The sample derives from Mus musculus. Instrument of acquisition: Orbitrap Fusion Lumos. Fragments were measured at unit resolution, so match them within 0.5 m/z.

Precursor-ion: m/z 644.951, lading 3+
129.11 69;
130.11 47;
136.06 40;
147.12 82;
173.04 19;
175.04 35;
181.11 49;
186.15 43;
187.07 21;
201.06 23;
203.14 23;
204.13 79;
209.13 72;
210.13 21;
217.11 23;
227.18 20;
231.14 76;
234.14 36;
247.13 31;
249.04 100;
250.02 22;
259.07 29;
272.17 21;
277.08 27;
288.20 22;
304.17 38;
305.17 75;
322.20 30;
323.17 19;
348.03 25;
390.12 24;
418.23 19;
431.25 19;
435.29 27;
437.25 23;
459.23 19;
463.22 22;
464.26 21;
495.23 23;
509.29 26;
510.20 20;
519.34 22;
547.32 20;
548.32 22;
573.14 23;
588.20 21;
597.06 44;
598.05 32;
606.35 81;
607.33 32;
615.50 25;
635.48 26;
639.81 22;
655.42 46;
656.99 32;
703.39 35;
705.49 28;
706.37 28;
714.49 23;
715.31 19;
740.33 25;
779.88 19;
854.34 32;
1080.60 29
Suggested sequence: EFMDT(+79.97)PGERSPSTLTGK
Assignment confidence: 50%
Competing matches: EFMDTPGERS(+79.97)PSTLTGK (confidence 45%)
Positional isomers that this scan does not fully resolve.
Protein match: Signal-induced proliferation-associated 1-like protein 2 (Sipa1l2, Q80TE4)
Protein's organism: Mus musculus
Ion assignments, assuming the first: 147.12 -> y1 +K, 204.13 -> y2 +G, 305.17 -> y3 +T, 418.23 -> y4 +L, 519.34 -> y5 +T, 606.35 -> y6 +S, 703.39 -> y7 +P, 509.29 -> y14³⁺, 277.08 -> b2 +EF, 129.11 -> y1-H2O, 186.15 -> y2-H2O, 656.99 -> y13-H3PO4²⁺, 714.49 -> y14-H3PO4²⁺, 779.88 -> y15-H3PO4²⁺, 259.07 -> b2-H2O, 390.12 -> b3-H2O, 655.42 -> b11-H2O²⁺, 249.04 -> a2, 495.23 -> a4, 615.50 -> y12²⁺ or b11-H3PO4²⁺, 607.33 -> y6 13C